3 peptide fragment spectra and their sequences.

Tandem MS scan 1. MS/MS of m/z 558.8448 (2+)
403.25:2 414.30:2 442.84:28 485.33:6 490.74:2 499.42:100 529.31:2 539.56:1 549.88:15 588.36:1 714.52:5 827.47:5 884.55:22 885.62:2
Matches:
- [+229.1629]-SVLGQLGIT (prob. 99%)
Precursor error: -0.2 ppm
Source protein: Alpha-1-antitrypsin (SERPINA1, P01009)
Location: 325-333
Neutral mass: 1115.675 Da
Termini: one end was not made by the enzyme
Identified fragments: y4 at 403.25; y6 +GQ at 588.36; b3 +[+229.1629]-SVL at 529.31; b5 +GQ at 714.52; b6 +L at 827.47; b7 +G at 884.55; parent-H2O^2+ at 549.88; b7 isotope at 885.62

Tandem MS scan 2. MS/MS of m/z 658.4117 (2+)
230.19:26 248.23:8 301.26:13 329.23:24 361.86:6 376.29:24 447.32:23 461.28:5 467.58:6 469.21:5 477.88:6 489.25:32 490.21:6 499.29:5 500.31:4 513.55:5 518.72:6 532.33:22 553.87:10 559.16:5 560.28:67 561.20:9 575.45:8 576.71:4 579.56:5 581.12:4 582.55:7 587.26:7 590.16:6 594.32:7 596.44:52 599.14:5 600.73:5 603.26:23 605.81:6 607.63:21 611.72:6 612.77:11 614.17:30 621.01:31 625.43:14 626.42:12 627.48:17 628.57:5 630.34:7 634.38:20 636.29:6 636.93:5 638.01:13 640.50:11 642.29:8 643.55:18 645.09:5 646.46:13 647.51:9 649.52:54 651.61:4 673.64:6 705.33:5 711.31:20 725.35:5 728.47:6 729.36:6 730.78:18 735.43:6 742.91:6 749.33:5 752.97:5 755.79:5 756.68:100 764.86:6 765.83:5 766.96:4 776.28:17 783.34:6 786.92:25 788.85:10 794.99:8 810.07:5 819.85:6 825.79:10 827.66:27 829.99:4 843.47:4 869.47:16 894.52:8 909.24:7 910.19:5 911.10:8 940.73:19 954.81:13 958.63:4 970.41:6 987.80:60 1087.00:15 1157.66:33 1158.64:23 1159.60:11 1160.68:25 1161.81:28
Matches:
- [+229.1629]-VC[+57.0215]APVLAK[+229.1629] (prob. 95%)
Precursor error: -0.8 ppm
Source protein: Collagen alpha-3(VI) chain (COL6A3, P12111)
Location: 3161-3168
Neutral mass: 1314.809 Da
Identified fragments: y1 +K[+229.1629] at 376.29; y2 +A at 447.32; y5 +PVL at 756.68; y6 +A at 827.66; y7 +C[+57.0215] at 987.80; b1 +[+229.1629]-V at 329.23; b2 +C[+57.0215] at 489.25; b6 at 869.47; b7 +A at 940.73; a1 at 301.26; a2 at 461.28; a3 at 532.33; b3 or y3 at 560.28; parent-H2O^2+ at 649.52; b2 isotope at 490.21

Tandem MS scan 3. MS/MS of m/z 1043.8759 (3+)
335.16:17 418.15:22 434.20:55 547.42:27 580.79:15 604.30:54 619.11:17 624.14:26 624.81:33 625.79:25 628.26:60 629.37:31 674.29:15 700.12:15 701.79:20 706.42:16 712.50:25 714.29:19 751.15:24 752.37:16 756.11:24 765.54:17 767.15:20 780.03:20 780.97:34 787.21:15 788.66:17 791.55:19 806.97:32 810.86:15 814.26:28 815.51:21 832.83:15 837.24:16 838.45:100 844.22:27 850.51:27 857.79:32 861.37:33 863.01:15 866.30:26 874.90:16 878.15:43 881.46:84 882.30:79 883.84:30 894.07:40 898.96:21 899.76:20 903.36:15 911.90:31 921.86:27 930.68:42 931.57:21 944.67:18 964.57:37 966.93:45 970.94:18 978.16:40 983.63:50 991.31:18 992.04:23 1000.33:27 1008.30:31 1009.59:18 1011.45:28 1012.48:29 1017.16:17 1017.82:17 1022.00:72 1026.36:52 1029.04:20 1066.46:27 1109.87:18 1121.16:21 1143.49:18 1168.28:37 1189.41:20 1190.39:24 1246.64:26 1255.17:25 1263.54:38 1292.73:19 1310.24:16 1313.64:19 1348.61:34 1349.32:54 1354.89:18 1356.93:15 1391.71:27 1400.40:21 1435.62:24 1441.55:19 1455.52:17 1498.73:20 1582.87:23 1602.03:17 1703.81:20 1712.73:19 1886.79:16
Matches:
- [+229.1629]-AQAQPGVPLGELGQVVEC[+57.0215]SLDFGLVC[+57.0215]R selected as M+1 (prob. 90%)
Source protein: Mucin-5B (MUC5B, Q9HC84)
Location: 4176-4202
Neutral mass: 3128.606 Da (M+1 peak)
Identified fragments: y2 +C[+57.0215]R at 335.16; y3 +V at 434.20; y5 +GL at 604.30; y7 +DF at 866.30; y9 +SL at 1066.46; b4 at 628.26; b7 +PGV at 881.46; b14^2+ at 788.66; b15^2+ +V at 838.45; b22^2+ at 1263.54; b24^2+ +GL at 1348.61; b4 isotope at 629.37

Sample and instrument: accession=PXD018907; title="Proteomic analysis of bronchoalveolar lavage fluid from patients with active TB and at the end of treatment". Sample species: Homo sapiens. Experimental condition: material: bronchoalveolar lavage fluid supernatant; mixed groups: active TB pretreatment and end of treatment in one TMT set; extract: albumin and IgG depleted, C18 StageTip fractionated peptides; fraction: fraction 7. Cleavage enzyme: trypsin. Note that the data were acquired on Orbitrap Fusion Lumos with CID fragmentation. MS2 resolution: low (0.5 m/z tolerance).